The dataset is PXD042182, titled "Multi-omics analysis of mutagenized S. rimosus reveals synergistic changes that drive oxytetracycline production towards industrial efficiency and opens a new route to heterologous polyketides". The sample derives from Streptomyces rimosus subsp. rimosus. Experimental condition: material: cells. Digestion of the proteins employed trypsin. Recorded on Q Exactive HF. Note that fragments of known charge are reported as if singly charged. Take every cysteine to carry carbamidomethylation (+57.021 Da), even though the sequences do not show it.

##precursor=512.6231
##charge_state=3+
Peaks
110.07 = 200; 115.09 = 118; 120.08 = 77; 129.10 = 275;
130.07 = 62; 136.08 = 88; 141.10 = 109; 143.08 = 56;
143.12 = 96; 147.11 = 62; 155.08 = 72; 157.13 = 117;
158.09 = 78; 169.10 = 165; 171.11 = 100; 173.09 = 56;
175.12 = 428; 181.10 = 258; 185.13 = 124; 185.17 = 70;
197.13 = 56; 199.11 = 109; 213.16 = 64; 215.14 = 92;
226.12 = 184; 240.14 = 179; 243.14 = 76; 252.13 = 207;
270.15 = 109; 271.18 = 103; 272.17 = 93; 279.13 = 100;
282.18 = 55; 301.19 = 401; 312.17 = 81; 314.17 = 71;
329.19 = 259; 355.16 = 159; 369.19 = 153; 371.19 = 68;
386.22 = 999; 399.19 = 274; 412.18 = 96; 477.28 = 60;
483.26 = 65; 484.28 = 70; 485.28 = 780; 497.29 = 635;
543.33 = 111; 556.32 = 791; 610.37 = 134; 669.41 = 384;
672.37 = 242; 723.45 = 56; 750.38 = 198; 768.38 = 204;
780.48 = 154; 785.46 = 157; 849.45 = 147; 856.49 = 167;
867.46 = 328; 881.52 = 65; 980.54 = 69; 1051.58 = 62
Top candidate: EKPQEGVVLAVGPGR
Probability correct: 0.99
Other possibilities: none
Modifications: none; Elemental formula: C67H114N20O21; Precursor error: +0.5 ppm; Cleavages seen: 7 of 14; Protein's organism: Streptomyces rimosus; Neutral mass: 1534.847 Da
Annotation: 386.22 (y4) | 556.32 (y6) | 485.28 (y5) | 175.12 (y1) | 669.41 (y7) | 867.46 (b8) | 329.19 (y3) | 672.37 (b14-18^2+) | 750.38 (b7-18) | 226.12 (PQ internal) | 240.14 (b2-18) | 169.10 (b3-18^2+) | 355.16 (PQE internal) | 369.19 (y4-17) | 849.45 (b8-18) | 185.13 (LA internal) | 157.13 (LA-28 internal) | 171.11 (AV internal) | 143.12 (AV-28 internal) | 412.18 (PQEG internal) | 312.17 (y3-17) | 158.09 (y1-17) | 155.08 (GP internal) | 185.17 (VL-28 internal) | 980.54 (b9) | 483.26 (b4) | 213.16 (VL internal) | 1051.58 (b10)